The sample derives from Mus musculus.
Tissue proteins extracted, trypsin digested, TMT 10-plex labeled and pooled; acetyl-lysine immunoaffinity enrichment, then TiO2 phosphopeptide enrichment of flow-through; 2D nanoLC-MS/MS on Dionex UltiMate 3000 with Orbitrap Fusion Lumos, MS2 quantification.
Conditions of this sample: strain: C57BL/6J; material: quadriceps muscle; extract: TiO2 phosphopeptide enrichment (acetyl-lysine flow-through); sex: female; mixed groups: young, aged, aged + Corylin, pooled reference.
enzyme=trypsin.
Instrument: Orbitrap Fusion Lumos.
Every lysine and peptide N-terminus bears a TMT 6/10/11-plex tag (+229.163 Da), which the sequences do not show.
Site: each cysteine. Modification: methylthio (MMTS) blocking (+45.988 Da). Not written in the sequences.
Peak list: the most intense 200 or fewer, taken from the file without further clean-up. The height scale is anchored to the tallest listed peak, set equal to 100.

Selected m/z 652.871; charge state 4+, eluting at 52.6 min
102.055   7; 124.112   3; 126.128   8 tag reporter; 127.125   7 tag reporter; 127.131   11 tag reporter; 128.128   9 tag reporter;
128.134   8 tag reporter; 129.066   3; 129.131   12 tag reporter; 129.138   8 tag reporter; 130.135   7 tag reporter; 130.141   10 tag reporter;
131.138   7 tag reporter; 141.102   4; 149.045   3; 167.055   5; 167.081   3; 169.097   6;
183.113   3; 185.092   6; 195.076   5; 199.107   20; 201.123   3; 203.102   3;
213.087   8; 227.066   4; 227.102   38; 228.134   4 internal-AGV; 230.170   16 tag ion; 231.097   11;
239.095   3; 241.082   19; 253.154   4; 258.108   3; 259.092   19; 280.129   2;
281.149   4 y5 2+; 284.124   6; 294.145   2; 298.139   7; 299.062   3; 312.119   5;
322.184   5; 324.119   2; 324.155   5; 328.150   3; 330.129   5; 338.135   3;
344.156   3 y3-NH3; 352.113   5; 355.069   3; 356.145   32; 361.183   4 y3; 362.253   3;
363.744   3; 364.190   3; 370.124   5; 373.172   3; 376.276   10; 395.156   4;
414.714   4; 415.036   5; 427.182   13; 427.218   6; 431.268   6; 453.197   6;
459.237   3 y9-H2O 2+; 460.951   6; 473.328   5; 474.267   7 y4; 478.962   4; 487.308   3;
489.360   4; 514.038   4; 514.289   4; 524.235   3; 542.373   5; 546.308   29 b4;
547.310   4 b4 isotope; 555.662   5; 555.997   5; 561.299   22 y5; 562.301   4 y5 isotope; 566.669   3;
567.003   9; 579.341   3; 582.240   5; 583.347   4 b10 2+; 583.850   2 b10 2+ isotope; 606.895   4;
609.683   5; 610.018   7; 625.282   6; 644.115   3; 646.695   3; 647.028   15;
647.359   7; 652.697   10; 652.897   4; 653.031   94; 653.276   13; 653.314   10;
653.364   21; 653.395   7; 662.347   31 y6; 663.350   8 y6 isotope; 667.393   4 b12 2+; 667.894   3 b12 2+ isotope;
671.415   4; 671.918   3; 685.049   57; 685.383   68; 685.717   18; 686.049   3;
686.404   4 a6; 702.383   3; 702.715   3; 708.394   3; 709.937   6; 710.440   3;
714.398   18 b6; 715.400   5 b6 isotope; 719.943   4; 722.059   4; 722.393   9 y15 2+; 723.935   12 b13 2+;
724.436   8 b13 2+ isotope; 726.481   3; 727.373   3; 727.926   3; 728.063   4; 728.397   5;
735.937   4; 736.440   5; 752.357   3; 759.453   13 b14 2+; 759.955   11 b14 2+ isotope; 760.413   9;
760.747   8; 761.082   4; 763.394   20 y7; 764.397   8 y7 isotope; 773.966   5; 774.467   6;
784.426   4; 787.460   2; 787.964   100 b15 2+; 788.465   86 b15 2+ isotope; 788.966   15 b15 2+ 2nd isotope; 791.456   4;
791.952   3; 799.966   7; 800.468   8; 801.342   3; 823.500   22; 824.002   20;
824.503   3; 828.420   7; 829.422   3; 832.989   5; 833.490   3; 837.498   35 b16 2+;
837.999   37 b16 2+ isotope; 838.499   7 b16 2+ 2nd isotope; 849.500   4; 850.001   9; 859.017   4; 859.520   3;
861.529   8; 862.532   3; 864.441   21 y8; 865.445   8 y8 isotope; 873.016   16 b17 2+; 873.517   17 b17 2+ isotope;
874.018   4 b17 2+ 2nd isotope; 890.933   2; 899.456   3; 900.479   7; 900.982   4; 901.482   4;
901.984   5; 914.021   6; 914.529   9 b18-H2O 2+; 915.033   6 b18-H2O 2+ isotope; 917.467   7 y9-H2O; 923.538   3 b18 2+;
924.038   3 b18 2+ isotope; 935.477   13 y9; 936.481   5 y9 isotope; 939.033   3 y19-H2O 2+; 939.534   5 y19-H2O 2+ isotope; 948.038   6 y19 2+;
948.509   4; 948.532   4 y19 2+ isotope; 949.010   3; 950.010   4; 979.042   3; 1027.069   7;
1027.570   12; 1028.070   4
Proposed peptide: TTGGPAPVVRPAIAGVATTTSLRAD (secure)
PTMs: only the fixed ones
Chemical formula: C110[13C]4H195N32[15N]O36
Calculated mass: 2607.4547 Da
Share of listed intensity explained: 42%
Bonds covered: 14 of 24
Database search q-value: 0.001
From protein: Nascent polypeptide-associated complex subunit alpha, muscle-specific form (Naca, P70670)
Location: 540-564
Species: Mus musculus
Observed mass: 2607.455 Da
Specificity: one end was not made by the enzyme